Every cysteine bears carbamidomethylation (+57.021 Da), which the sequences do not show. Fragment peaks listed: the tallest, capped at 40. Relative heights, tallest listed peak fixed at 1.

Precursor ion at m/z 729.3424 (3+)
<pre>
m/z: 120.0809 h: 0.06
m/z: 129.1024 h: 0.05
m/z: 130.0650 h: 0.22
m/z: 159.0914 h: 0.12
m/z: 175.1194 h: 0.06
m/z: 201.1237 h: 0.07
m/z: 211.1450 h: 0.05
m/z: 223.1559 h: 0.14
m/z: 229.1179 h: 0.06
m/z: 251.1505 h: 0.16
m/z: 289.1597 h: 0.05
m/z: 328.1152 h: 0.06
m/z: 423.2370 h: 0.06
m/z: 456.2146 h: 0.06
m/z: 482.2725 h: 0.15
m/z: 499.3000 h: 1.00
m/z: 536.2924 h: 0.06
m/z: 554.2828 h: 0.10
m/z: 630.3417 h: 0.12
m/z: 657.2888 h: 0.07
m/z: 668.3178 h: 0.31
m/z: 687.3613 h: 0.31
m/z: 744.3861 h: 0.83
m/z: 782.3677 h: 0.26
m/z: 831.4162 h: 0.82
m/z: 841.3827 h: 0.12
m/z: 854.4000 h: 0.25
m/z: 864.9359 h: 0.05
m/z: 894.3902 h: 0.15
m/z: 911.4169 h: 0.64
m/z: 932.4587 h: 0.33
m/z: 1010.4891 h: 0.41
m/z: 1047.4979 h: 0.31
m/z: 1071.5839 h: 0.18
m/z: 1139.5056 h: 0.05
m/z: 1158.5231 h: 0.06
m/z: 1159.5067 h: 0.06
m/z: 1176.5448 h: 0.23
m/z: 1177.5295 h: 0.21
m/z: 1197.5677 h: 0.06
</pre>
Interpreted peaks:
| m/z | ion |
|---|---|
| 499.3000 | y4 |
| 744.3861 | y7 |
| 831.4162 | y8 |
| 911.4169 | b8 |
| 1010.4891 | b9 |
| 932.4587 | y9 |
| 687.3613 | y6 |
| 1047.4979 | y10 |
| 668.3178 | b6 |
| 854.4000 | b7 |
| 1176.5448 | y11 |
| 251.1505 | b2 |
| 482.2725 | y4-NH3 |
| 894.3902 | b8-NH3 |
| 223.1559 | a2 |
| 159.0914 | immonium W |
| 630.3417 | y5 |
| 554.2828 | b5 |
| 201.1237 | internal-VE-CO |
| 1158.5231 | y11-H2O |
| 1159.5067 | y11-NH3 |
| 175.1194 | y1 |
| 229.1179 | internal-VE |
| 456.2146 | b8 2+ |
| 423.2370 | b4 |
| 289.1597 | y2 |
| 211.1450 | internal-PL |
Call: HLTAMNWGVEDTSGGMPLNR
Estimated confidence: confident
PTMs: none
Elemental formula: C92H144N28O30S2
Theoretical neutral mass: 2185.0045 Da
Explained intensity: 83%
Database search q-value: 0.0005
From protein: Galectin (LOC113507075, A0A7E5WXZ8)
Taxon: Trichoplusia ni
Precursor neutral mass: 2185.005 Da
Termini: one end was not made by the enzyme
Order not fixed by the main ion series: H1-L2, T3-A4, P17-L18

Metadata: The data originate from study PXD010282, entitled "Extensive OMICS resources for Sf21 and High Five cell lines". Species in the dataset: Spodoptera frugiperda and Trichoplusia ni. Sample conditions: strain: High Five; material: cells; extract: tryptic peptides, high pH reversed-phase prefractionated; method: MaxQuant Andromeda peak list, HCD FTMS. Proteolysis: trypsin. These are deconvoluted peaks, so an ion of higher charge, the precursor included, can appear at its 1+ m/z.